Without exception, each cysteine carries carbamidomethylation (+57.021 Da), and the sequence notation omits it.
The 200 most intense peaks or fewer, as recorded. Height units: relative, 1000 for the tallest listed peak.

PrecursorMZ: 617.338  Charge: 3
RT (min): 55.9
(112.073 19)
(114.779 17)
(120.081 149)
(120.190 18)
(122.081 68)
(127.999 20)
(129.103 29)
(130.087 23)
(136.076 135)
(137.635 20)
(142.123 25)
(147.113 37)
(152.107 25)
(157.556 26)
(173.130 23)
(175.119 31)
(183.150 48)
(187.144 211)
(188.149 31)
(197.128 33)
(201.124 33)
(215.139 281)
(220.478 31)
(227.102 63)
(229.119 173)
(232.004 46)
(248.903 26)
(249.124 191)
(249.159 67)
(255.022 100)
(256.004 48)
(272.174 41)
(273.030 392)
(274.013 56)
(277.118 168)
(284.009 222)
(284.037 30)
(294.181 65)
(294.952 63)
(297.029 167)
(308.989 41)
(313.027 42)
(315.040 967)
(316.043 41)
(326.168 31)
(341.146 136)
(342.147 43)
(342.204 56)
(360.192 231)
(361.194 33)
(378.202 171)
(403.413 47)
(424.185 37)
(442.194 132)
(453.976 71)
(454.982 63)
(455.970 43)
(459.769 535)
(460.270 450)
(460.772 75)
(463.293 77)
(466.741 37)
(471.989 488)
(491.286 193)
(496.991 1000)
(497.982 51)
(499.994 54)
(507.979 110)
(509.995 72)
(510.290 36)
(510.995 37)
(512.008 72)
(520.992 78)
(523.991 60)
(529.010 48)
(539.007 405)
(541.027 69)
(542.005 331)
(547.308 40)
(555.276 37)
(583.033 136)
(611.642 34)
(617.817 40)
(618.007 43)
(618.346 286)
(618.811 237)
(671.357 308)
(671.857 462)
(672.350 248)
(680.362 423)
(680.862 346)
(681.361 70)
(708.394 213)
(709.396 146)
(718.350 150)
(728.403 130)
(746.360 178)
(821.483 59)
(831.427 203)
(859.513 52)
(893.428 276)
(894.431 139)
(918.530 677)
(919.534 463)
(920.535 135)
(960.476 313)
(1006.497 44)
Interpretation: LTYIPENTPIDTVVFK
Estimated confidence: confident
Calculated monoisotopic mass: 1848.9873 Da | Intensity explained: 42% | Bond coverage: 10 of 15 | Species: Homo sapiens
What each peak is: 120.08 (imm. F), 129.10 (y1-18), 130.09 (y1-17), 136.08 (imm. Y), 147.11 (y1), 187.14 (a2), 188.15 (a2+i), 197.13 (y3^2), 215.14 (b2), 294.18 (y2), 341.15 (int(PEN)), 342.15 (int(PEN)+i), 360.19 (b3-18), 361.19 (b3-18+i), 378.20 (b3), 442.19 (int(PENT)), 459.77 (y8^2), 460.27 (y8^2+i), 460.77 (y8^2+2i), 463.29 (a4), 491.29 (b4), 510.29 (y9^2), 671.36 (y12-18^2), 671.86 (y12-18^2+i), 680.36 (y12^2), 680.86 (y12^2+i), 681.36 (y12^2+2i), 708.39 (y6), 709.40 (y6+i), 821.48 (y7), 831.43 (b7), 918.53 (y8), 919.53 (y8+i), 920.54 (y8+2i)

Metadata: Sampled organism(s): Homo sapiens. The proteins had been digested by trypsin. Peptides were fragmented with HCD.